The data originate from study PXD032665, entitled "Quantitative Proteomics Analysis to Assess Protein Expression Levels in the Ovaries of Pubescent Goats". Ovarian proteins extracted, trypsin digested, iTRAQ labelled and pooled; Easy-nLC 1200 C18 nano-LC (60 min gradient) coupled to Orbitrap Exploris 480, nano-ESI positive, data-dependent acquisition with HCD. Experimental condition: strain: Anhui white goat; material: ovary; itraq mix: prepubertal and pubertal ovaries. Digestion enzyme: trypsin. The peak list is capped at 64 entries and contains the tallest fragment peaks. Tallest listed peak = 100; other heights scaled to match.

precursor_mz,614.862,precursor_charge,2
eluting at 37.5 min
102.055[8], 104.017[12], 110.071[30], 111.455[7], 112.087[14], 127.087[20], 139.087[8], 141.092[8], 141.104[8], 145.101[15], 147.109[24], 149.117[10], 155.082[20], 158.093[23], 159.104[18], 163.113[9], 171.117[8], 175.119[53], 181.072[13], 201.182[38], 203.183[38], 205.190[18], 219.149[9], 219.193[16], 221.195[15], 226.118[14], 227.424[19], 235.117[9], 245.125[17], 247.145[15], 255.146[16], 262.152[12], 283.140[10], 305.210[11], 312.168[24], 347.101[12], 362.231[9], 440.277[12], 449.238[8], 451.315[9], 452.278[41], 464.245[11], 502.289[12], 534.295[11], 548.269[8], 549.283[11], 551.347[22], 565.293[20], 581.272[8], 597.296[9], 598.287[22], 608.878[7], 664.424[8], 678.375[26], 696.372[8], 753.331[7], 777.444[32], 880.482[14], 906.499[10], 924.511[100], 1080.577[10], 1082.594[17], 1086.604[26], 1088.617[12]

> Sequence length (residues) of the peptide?
Residue count: 8.

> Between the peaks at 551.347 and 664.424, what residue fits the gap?
The gap is 113.077, which matches leucine or isoleucine (L/I), residue mass 113.084.

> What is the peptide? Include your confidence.
[iTRAQ8plex]-FVITTTSR
Reliability: 0.99

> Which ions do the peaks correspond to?
R-NH3 immonium = 112.087, y1-NH3 = 158.093, y1 = 175.119, y2-NH3 = 245.125, y2 = 262.152, whole tag = 305.210, b1 = 452.278, y4 = 464.245, y5-NH3 = 548.269, b2 = 551.347, y5 = 565.293, b3 = 664.424, y6 = 678.375, y7 = 777.444